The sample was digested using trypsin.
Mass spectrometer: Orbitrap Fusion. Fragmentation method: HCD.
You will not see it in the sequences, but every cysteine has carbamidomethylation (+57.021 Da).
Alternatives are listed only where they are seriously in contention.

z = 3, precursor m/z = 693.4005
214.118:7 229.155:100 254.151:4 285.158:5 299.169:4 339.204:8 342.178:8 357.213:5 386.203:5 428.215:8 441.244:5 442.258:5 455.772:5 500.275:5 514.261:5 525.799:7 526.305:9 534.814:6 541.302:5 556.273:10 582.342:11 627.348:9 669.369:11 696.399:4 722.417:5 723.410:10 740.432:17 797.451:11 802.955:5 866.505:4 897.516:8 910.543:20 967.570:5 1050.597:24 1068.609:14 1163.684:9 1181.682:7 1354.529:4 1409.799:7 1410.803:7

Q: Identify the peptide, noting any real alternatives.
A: LGQSQLLGLGTILDVGGVQPL, high, 99%

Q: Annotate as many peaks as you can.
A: [(214.118, "internal VGG"), (229.155, "y2"), (285.158, "internal GVQ"), (299.169, "b3"), (339.204, "y3-18"), (342.178, "internal GGVQ"), (357.213, "y3"), (386.203, "b4"), (514.261, "b5"), (627.348, "b6"), (722.417, "b7-18"), (723.410, "b7-17"), (740.432, "b7"), (797.451, "b8"), (897.516, "y9"), (910.543, "b9"), (967.570, "b10"), (1050.597, "b11-18"), (1068.609, "b11"), (1163.684, "b12-18"), (1181.682, "b12"), (1409.799, "b14"), (1410.803, "b14 13C")]

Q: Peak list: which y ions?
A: y2, y3 and y9.

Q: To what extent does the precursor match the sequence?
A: The m/z calculates to 693.4000, so the error is +0.7 ppm.